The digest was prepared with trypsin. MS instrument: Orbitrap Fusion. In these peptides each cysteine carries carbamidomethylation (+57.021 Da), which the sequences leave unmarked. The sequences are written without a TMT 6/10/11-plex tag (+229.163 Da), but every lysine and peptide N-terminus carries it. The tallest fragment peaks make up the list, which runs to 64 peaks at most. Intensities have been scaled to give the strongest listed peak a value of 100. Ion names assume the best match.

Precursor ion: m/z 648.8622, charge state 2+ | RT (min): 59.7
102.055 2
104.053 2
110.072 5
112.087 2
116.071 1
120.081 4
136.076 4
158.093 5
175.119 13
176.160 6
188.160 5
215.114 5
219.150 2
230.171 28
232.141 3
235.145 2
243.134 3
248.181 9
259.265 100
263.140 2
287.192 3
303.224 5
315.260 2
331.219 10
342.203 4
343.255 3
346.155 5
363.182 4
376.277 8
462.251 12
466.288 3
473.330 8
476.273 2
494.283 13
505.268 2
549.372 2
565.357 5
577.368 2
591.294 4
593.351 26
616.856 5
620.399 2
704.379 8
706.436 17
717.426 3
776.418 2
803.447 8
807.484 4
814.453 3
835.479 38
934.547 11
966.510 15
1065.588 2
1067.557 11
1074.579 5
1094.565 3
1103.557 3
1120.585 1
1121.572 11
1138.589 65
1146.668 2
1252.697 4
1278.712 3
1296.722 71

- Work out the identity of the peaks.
  175.119 y1+, 232.141 y2+, 363.182 y3+, 462.251 y4+, 591.294 y5+, 704.379 y6+, 803.447 y7+, 966.510 y8+, 331.219 b1+, 494.283 b2+, 593.351 b3+, 706.436 b4+, 835.479 b5+, 934.547 b6+, 1065.588 b7+, 158.093 y1-NH3+, 215.114 y2-NH3+, 346.155 y3-NH3+, 476.273 b2-H2O+, 303.224 a1+, 466.288 a2+, 565.357 a3+, 807.484 a5+, 1296.722 precursor+, 342.203 int VIE, 505.268 int YVIE, 102.055 imm(E), 104.053 imm(M), 112.087 imm(R-NH3), 136.076 imm(Y), 230.171 intact tag

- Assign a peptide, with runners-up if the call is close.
  TYVIEVMGR, confident

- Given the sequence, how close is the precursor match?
  The calculated value is m/z 648.8628, and the resulting error is -0.9 ppm.

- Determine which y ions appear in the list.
  y1, y2, y3, y4, y5, y6, y7 and y8.

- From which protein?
  ATP-dependent 6-phosphofructokinase (pfkA, O34529), residues 163 to 171.